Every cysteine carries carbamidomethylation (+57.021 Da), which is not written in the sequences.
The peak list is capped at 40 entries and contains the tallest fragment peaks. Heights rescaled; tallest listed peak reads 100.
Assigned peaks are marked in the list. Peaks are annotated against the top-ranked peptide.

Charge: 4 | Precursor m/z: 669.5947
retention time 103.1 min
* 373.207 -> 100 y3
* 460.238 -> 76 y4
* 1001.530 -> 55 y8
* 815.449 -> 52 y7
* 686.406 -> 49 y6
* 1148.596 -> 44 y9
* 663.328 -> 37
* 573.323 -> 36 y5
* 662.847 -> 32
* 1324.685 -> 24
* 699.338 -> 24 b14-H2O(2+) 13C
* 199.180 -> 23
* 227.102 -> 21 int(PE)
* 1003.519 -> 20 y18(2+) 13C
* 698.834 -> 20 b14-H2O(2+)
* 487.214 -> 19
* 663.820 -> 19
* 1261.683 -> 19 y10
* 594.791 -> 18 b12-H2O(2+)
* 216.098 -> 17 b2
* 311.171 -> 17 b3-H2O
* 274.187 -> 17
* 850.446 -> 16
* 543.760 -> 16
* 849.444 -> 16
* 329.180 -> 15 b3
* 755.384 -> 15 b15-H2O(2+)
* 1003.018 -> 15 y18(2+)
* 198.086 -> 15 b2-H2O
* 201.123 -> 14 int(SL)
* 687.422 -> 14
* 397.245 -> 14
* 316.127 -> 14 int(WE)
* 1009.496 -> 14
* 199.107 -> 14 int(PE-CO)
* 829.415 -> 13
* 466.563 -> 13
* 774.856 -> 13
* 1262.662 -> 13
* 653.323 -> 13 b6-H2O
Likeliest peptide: QSLINN[Deamidated]GGGHLNHALFWELLSPEK
Match confidence: about even
Next best: QSLINNGGGHLN[Deamidated]HALFWELLSPEK (less likely); QSLIN[Deamidated]NGGGHLNHALFWELLSPEK (less likely)
From protein: Superoxide dismutase [Mn/Fe] (sodA, P09738); Protein's organism: Streptococcus mutans

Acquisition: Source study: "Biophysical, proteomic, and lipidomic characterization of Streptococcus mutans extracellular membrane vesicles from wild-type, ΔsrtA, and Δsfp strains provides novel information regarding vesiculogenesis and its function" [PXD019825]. Sample organism: Streptococcus mutans serotype C. Sample conditions: material: cytoplasmic membrane; medium: Terleckyj defined medium; genotype: wild type. Digestion of the proteins employed trypsin. Data acquired on Q Exactive HF.